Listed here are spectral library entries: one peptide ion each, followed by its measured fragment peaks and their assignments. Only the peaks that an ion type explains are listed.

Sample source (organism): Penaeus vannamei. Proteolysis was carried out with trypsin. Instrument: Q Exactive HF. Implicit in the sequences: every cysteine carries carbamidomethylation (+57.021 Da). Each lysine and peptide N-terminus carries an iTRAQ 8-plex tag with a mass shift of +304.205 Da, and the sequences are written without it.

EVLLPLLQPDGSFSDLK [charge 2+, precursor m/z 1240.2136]
```text
	183.149	8 LP-CO internal
	211.144	11 LP internal
	339.201	5 LQP internal
	406.251	6 a1
	434.248	80 b1
	451.312	34 y1
	454.223	4 LQPD internal
	505.322	21 a2
	533.317	67 b2
	564.396	24 y2
	618.406	13 a3
	646.401	100 b3
	679.419	4 y3
	731.492	11 a4
	759.485	78 b4
	766.450	5 y4
	856.533	4 b5
	969.622	9 b6
	1057.577	15 y7
	1082.698	6 b7
	1210.767	6 b8
	1269.654	22 y9
	1720.926	13 y13
```
Assignment confidence: confident, 99%

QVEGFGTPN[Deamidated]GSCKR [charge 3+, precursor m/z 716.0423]
```text
	175.119	30 y1
	433.269	66 b1
	456.254	100 y5^2
	532.340	20 b2
	562.290	36 y7^2
	661.380	25 b3
	710.039	10 precursor-H2O^3
	718.399	25 b4
	807.893	8 y12^2
	857.428	13 y13^2
	865.471	9 b5
	911.501	26 y5
	922.493	28 b6
	1023.543	8 b7
	1026.529	13 y6
	1123.582	30 y7
	1235.622	11 b9
```
Assignment confidence: confident, 99%

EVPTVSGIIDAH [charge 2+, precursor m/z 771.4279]
```text
	102.055	6 imm(E)
	110.071	75 imm(H)
	156.076	100 y1
	199.107	7 PT internal
	209.104	10 y2-H2O
	227.114	34 y2
	229.117	7 ID internal
	342.139	19 y3
	434.252	63 b1
	455.223	11 y4
	505.329	12 a2
	533.321	50 b2
	712.357	6 y7
	731.425	7 b4
	830.495	8 b5
	974.544	17 b7
	1009.530	12 y10
	1087.624	11 b8
	1315.740	8 b10
```
Assignment confidence: confident, 99%